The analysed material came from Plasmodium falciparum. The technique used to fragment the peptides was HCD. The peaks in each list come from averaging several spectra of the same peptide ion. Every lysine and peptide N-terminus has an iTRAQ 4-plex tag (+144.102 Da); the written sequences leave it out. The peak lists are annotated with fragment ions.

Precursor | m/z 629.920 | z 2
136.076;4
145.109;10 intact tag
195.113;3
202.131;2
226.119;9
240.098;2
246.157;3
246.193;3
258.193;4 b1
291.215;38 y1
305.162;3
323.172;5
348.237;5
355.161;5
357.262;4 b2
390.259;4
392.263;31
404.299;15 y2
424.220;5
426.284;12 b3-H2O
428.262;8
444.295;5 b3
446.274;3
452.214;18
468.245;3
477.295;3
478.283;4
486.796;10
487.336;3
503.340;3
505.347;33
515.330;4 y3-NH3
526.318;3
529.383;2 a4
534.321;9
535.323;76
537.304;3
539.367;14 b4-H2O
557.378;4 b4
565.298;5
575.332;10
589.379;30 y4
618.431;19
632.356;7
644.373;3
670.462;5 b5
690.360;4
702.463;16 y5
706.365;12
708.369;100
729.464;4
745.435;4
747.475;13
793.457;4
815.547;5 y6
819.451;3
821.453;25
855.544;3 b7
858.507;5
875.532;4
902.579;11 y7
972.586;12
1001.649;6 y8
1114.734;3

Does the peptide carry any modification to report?
No, none to report.

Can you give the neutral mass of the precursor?
1257.825 Da, obtained as 2 × (m/z − 1.00728).

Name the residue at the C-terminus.
Residue: lysine (K).

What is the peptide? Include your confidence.
LVSLLGQIK
How sure: almost certain

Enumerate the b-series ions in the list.
b1, b2, b3, b4, b5 and b7.

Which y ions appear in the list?
y1, y2, y4, y5, y6, y7 and y8.